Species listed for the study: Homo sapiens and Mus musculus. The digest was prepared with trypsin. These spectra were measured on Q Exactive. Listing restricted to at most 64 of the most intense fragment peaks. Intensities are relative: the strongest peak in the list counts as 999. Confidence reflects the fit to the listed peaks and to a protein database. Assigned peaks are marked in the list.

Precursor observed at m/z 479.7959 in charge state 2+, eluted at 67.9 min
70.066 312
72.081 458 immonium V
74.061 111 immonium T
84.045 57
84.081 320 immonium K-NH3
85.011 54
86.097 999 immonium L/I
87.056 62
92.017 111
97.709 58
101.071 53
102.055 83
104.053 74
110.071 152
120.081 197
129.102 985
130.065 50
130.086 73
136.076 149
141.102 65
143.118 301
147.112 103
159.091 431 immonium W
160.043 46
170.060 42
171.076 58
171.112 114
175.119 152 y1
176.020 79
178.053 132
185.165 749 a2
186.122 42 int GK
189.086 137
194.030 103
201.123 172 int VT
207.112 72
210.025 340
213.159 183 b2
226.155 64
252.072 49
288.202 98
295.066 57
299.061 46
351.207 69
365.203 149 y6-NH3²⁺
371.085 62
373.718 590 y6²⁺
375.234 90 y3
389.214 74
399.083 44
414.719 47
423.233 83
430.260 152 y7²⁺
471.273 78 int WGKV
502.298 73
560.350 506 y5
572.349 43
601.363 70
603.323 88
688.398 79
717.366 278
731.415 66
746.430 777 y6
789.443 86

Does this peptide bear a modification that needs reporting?
Negative.

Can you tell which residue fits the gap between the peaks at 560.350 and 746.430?
Here the gap is 186.080, a match for tryptophan (W) with its residue mass of 186.079.

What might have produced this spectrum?
VIWGKVTR
Confidence: high, 98%
Runners-up: none close
Probable second peptide in the scan: GLTSVINQK [z=2] - 147.112 y1, 171.112 b2, 389.214 y3, 502.298 y4, 601.363 y5, 688.398 y6, 789.443 y7